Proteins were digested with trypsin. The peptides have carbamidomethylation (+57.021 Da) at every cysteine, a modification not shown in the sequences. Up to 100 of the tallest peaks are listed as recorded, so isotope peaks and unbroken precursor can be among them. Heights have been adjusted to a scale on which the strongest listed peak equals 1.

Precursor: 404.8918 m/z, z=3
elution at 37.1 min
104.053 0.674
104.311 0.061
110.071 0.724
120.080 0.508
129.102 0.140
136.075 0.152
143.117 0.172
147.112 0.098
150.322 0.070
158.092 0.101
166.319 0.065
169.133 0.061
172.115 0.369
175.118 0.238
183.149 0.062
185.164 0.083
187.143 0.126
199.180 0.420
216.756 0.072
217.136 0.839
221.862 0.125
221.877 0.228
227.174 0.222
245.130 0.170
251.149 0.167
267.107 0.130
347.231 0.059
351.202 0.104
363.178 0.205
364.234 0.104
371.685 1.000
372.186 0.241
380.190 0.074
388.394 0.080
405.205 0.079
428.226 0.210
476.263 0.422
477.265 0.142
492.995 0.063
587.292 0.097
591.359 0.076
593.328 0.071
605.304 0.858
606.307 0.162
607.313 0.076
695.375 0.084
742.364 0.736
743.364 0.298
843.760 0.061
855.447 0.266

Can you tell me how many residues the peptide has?
10 residues.

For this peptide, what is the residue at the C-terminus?
Arginine (R)

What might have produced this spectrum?
MLIIHEIMGR
Confidence: 0.99

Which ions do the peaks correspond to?
371.685 (y6(2+)) | 605.304 (y5) | 217.136 (a2) | 742.364 (y6) | 110.071 (imm(H)) | 104.053 (imm(M)) | 476.263 (y4) | 199.180 (int LI-CO) | 743.364 (y6 M+1) | 855.447 (y7) | 372.186 (y6(2+) M+1) | 175.118 (y1) | 227.174 (int LI) | 428.226 (y7(2+)) | 363.178 (y3) | 245.130 (b2) | 251.149 (int IH) | 606.307 (y5 M+1) | 477.265 (y4 M+1) | 267.107 (int HE) | 364.234 (int IIH) | 158.092 (y1-NH3) | 587.292 (y5-H2O) | 607.313 (y5 M+2) | 380.190 (int IHE)

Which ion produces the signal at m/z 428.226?
mz=428.226; ion=y7(2+); description=the last 7 residues (IHEIMGR), charge 2+

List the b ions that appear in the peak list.
b2.

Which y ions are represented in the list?
y1, y3, y4, y5, y6 and y7.

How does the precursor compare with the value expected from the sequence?
Computed m/z 404.8912, giving +1.4 ppm error.